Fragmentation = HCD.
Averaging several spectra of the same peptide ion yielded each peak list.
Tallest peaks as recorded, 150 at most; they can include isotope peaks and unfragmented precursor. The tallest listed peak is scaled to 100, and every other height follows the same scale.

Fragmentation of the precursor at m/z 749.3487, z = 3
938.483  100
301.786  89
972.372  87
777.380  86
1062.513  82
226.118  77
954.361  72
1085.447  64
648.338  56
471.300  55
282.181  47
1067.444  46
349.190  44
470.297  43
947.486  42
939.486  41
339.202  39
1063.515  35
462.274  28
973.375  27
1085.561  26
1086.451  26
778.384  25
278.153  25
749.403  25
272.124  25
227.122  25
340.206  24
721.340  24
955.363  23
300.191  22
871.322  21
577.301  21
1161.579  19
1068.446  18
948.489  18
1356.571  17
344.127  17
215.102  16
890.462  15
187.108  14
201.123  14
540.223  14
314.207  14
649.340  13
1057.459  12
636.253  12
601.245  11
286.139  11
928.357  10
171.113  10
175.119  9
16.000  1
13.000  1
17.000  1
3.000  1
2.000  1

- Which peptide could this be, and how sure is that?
  DGVMHTDDTLVDGLEADIAMK (confident, 99%)

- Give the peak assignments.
  278.153 -> y2+ +MK, 349.190 -> y3+ +A, 462.274 -> y4+ +I, 577.301 -> y5+ +D, 648.338 -> y6+ +A, 777.380 -> y7+ +E, 890.462 -> y8+ +L, 947.486 -> y9+ +G, 1062.513 -> y10+ +D, 1161.579 -> y11+ +V, 272.124 -> b3+ +DGV, 540.223 -> b5+ +MH, 871.322 -> b8+ +TDD, 972.372 -> b9+ +T, 1085.447 -> b10+ +L, 1356.571 -> b13+ +VDG, 954.361 -> b9-H2O+, 1067.444 -> b10-H2O+, 1057.459 -> a10+, 171.113 -> internal GL, 187.108 -> internal VD-CO, 215.102 -> internal VD, 286.139 -> internal DGL, 314.207 -> internal TLV, 649.340 -> y6+ M+1, 778.384 -> y7+ M+1, 948.489 -> y9+ M+1, 955.363 -> b9-H2O+ M+1, 973.375 -> b9+ M+1, 1063.515 -> y10+ M+1, 1068.446 -> b10-H2O+ M+1, 1086.451 -> b10+ M+1

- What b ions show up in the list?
  b3, b5, b8, b9, b10 and b13.